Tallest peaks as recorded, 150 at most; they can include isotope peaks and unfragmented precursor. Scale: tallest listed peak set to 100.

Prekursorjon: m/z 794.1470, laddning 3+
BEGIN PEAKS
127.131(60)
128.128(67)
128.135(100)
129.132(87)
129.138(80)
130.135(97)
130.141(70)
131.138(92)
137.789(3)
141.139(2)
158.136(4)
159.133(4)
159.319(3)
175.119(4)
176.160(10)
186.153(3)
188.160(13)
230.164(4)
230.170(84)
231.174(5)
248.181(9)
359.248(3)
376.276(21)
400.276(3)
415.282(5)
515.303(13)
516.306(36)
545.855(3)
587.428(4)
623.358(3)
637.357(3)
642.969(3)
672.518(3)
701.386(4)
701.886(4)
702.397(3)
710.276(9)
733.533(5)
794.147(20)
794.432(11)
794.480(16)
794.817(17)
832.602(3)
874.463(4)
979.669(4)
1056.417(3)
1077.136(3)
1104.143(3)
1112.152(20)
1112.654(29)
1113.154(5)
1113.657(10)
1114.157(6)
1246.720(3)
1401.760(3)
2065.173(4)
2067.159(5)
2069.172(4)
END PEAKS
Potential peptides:
#1 (+229.16)-K(+229.16)LEEEGEQFVK(+229.16)K(+229.16) [99%]
Modified residues: a TMT 6/10/11-plex tag on the N-terminus, a TMT 6/10/11-plex tag on K1, a TMT 6/10/11-plex tag on K11 and a TMT 6/10/11-plex tag on K12 | Formula: C97[13C]16H186N20[15N]4O30 | Calculated mass: 2379.4185 Da | Precursor mass error: +0.3 ppm | Matched intensity: 78% | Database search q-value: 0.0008 | Protein match: Sterol carrier protein 2 (Scp2, P32020) | Protein's organism: Mus musculus | Precursor neutral mass: 2379.419 Da | Order taken from the database: L2-E3, E4-E7
Peak identities: y1 at 376.276; y2 at 733.533; y3 at 832.602; y4 at 979.669; b1 at 587.428; b3++ at 415.282; b7++ at 637.357; b8 at 1401.760; b8++ at 701.386; y1-NH3 at 359.248; y5-NH3++ at 545.855; a2 at 672.518; prec+++ at 794.147; whole tag at 230.170; reporter ion at 127.131; reporter ion at 128.128; reporter ion at 128.135; reporter ion at 129.132; reporter ion at 129.138; reporter ion at 130.135; reporter ion at 130.141; reporter ion at 131.138; whole tag M+1 at 231.174; b8++ M+1 at 701.886; prec+++ M+1 at 794.480; prec+++ M+2 at 794.817

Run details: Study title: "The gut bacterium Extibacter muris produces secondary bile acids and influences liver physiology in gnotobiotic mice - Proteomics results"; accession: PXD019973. The sample derives from Mus musculus. Experimental condition: material: liver. Protease used: trypsin. For these measurements the instrument was Q Exactive HF.